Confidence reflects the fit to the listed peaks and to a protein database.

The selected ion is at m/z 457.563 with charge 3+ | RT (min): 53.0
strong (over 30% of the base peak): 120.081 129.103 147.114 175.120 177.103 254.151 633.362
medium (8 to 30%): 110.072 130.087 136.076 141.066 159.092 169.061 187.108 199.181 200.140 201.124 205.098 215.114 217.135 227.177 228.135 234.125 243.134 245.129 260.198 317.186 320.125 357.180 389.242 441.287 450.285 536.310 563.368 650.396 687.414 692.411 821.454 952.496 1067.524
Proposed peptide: VGFDMEEIFRK
Chance of being right: 0.99
Formula: C62H95N15O18S; Share of listed intensity explained: 38%; Backbone bonds with an ion: 7 of 10; Residues whose order the peaks leave open: V1-F3, F9-R10
Assigned peaks:
m/z 147.11: y1+
m/z 450.29: y3+
m/z 563.37: y4+
m/z 692.41: y5+
m/z 821.45: y6+
m/z 952.50: y7+
m/z 1067.52: y8+
m/z 130.09: y1-NH3+
m/z 217.14: y3-NH3++
m/z 129.10: a2+
m/z 320.13: internal GFD
m/z 120.08: F immonium

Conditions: The proteins had been digested by trypsin. Fragmented using HCD.